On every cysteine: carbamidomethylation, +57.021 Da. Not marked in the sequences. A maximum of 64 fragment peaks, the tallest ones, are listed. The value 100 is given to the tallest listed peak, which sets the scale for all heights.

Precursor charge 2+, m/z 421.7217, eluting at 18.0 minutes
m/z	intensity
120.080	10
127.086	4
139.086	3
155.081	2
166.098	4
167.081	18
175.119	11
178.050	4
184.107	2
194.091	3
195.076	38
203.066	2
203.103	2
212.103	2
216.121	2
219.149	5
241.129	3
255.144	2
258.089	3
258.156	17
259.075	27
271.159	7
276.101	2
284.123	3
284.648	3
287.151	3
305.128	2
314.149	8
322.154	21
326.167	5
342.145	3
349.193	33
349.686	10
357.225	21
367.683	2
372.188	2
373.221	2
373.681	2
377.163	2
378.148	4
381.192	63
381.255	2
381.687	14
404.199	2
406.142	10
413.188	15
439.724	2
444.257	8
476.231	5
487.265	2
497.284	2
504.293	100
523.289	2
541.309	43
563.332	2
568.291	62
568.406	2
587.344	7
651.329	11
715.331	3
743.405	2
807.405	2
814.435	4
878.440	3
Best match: DSVPATPR [90%]
PTMs: none; Chemical formula: C35H59N11O13; Theoretical neutral mass: 841.4294 Da; Mass error: -0.6 ppm; From protein: Isoaspartyl peptidase/L-asparaginase (Asrgl1, Q8VI04); Protein positions: 12-19; Precursor neutral mass: 841.429 Da; Residues the ladder does not order: D1-S2, T6-P7
Marked peaks: 175.12 [y(1)], 203.07 [b(2)], 255.14 [y(2)-NH3], 271.16 [y(5)^2+], 284.12 [b(3)-H2O], 373.22 [y(3)], 444.26 [y(4)], 541.31 [y(5)]

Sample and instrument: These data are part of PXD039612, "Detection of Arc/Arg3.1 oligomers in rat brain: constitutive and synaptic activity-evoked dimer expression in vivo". The sample comes from Rattus norvegicus. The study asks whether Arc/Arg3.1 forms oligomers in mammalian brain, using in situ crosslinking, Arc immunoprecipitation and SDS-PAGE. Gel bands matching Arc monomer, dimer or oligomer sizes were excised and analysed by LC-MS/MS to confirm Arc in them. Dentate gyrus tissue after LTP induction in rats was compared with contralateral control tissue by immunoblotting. Enzymatic digestion was performed using trypsin. Precursors were fragmented using HCD; instrument: Orbitrap Exploris 480.